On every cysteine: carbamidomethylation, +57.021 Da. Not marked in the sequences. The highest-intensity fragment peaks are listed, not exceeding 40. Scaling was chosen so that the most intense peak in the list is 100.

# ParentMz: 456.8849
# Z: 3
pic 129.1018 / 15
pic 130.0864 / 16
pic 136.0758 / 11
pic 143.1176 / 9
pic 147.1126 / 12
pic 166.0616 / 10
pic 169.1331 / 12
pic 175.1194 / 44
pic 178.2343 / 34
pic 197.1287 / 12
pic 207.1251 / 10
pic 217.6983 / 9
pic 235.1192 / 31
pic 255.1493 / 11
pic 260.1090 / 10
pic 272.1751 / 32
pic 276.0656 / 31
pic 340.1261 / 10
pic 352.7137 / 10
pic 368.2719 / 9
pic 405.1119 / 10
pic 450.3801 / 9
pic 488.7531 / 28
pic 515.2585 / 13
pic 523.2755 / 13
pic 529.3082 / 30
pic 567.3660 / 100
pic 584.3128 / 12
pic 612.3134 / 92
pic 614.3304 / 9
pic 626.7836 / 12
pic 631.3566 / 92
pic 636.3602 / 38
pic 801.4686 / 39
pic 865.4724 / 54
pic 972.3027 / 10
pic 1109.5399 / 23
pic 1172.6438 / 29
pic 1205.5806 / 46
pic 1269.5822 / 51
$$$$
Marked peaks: y1+ +R (175.1194) | y5+ (631.3566) | y7+ +PH (865.4724) | y9+ +DE (1109.5399) | y10+ +C (1269.5822) | b2+ +VC (260.1090) | y5-CH4SO+ (567.3660) | y5-NH3+ (614.3304) | y8-H2O++ (488.7531) | y10-CH4SO+ (1205.5806) | y10-NH3++ (626.7836)
Call: VCDEPHPM[Oxidation]LVR (almost certain)
PTMs: oxidation on M8 | Chemical formula: C57H93N17O18S2 | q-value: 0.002 | Protein match: Replication factor C subunit 2 (LOC113500325, A0A7E5W8B9) | Location: 250-260 | Observed mass: 1367.633 Da | Order not fixed by the main ion series: D3-E4, P5-H6, P7-V10

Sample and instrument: The study covers Spodoptera frugiperda and Trichoplusia ni. The sample: strain: High Five; material: cells; extract: tryptic peptides, high pH reversed-phase prefractionated; method: MaxQuant Andromeda peak list, HCD FTMS. Enzymatic digestion was performed using trypsin. Fragment m/z values are singly charged equivalents where a charge could be assigned, and as recorded otherwise.